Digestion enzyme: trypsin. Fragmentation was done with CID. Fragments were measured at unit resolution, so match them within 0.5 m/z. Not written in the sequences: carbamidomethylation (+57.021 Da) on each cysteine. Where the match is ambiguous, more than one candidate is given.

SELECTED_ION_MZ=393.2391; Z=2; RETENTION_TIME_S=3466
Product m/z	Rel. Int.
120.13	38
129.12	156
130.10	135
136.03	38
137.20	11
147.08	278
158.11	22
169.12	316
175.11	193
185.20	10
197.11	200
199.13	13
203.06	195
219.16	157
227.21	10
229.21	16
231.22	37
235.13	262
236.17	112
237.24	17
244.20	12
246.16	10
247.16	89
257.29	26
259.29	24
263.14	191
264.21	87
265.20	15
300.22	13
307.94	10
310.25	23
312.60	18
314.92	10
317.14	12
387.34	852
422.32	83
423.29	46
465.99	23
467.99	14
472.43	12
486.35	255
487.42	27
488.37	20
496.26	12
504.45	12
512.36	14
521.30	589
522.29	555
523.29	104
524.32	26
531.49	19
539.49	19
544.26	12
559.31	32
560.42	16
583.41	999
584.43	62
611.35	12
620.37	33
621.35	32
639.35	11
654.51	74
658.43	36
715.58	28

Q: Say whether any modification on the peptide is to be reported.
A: Nope.

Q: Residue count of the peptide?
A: Peptide length = 7 residues.

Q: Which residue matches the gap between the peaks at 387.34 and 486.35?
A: The interval measures 99.01 and matches valine (V), residue mass 99.07.

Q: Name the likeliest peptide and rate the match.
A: MAPVIVR
How sure: 99%
Other candidates: nothing close

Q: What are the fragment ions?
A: 387.34 -> y3 | 486.35 -> y4 | 583.41 -> y5 | 654.51 -> y6 | 203.06 -> b2 | 158.11 -> y1-NH3 | 175.11 -> y1 or a2 | 487.42 -> y4 M+1 | 584.43 -> y5 M+1

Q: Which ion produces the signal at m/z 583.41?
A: mz=583.41; ion=y5; description=the last 5 residues (PVIVR), charge 1+

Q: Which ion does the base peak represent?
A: m/z 583.41 is assigned as y5, that is, the last 5 residues (PVIVR), charge 1+.

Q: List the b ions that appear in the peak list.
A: b2.